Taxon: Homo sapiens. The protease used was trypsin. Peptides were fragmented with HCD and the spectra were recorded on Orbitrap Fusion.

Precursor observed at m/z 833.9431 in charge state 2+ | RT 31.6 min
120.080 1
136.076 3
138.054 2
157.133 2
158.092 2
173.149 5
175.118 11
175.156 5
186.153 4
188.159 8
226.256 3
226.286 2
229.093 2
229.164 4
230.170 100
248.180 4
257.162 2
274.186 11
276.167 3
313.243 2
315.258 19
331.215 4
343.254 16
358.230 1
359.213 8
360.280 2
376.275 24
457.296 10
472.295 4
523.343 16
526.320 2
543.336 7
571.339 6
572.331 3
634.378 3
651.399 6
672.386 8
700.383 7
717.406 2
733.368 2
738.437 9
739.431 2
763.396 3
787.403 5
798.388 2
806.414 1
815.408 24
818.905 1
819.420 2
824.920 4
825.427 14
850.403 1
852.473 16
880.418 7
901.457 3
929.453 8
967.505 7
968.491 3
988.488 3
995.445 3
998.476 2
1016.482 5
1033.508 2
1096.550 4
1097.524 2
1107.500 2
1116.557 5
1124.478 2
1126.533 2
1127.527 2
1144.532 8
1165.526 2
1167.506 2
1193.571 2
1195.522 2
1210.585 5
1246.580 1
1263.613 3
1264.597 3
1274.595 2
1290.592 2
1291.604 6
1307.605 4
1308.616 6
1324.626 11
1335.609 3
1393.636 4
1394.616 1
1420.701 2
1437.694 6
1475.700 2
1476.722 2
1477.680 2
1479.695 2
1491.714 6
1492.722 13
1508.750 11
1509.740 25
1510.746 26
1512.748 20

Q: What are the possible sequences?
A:
1. [TMT6plex]-INNEDNSQFK[TMT6plex] (prob. 99%)

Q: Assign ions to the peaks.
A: imm F at 120.080, intact tag at 230.170, a1+ at 315.258, b1+ at 343.254, y1+ at 376.275, b2+ at 457.296, y2+ at 523.343, a3+ at 543.336, b3+ at 571.339, y3-NH3+ at 634.378, y3+ at 651.399, a4+ at 672.386, b4+ at 700.383, y4+ at 738.437, b5-NH3+ at 798.388, b5+ at 815.408, prec-NH3++ at 825.427, y5+ at 852.473, a6+ at 901.457, b6+ at 929.453, y6+ at 967.505, a7+ at 988.488, b7-H2O+ at 998.476, b7+ at 1016.482, y7+ at 1096.550, b8-H2O+ at 1126.533, b8-NH3+ at 1127.527, b8+ at 1144.532, y8-NH3+ at 1193.571, y8+ at 1210.585, a9+ at 1263.613, b9-NH3+ at 1274.595, b9+ at 1291.604, y9-NH3+ at 1307.605, y9-NH3+ M+1 at 1308.616, y9+ at 1324.626